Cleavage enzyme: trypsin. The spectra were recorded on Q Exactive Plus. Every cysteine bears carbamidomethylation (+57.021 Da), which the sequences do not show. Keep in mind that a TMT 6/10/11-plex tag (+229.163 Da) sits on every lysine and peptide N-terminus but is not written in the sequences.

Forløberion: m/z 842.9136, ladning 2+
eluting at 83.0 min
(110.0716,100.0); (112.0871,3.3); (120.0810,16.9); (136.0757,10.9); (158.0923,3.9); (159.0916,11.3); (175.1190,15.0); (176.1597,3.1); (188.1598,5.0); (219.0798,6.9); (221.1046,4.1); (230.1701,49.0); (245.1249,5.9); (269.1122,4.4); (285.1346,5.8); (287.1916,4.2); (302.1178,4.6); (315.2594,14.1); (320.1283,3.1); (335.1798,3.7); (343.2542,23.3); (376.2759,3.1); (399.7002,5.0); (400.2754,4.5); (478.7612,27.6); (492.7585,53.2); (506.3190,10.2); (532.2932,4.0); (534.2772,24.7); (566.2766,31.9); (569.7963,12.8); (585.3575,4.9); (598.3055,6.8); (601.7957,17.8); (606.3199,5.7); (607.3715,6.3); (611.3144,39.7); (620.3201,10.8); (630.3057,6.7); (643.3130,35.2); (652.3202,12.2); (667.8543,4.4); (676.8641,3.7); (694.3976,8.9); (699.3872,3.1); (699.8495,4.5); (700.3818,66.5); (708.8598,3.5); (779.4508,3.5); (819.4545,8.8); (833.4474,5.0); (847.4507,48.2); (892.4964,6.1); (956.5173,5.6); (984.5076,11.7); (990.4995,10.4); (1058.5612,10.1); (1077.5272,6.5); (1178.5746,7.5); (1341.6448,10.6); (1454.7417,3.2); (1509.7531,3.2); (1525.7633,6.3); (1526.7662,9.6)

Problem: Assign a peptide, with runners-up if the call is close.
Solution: GLGQDFHM[+15.9949]ATLYS
Conf.: 0.99
Other possibilities: nothing close

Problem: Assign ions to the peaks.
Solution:
269.1122	y2
287.1916	b1
400.2754	b2
585.3575	b4
700.3818	b5
847.4507	b6
984.5076	b7
492.7585	b7^2+
566.2766	b8^2+
601.7957	b9^2+
652.3202	b10^2+
708.8598	b11^2+
643.3130	b10-H2O^2+
699.8495	b11-H2O^2+
819.4545	a6
956.5173	a7
219.0798	int M[+15.9949]A
285.1346	int FH
302.1178	int M[+15.9949]AT-H2O
320.1283	int M[+15.9949]AT
110.0716	imm H
120.0810	imm F
136.0757	imm Y
230.1701	cleaved tag

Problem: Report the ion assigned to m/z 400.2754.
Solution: m/z 400.2754 corresponds to b2, i.e. the first 2 residues (GL), charge 1+.

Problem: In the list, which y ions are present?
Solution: y2.

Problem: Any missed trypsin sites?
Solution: It has none.

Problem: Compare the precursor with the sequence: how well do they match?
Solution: Calc. m/z 842.9138, error -0.2 ppm.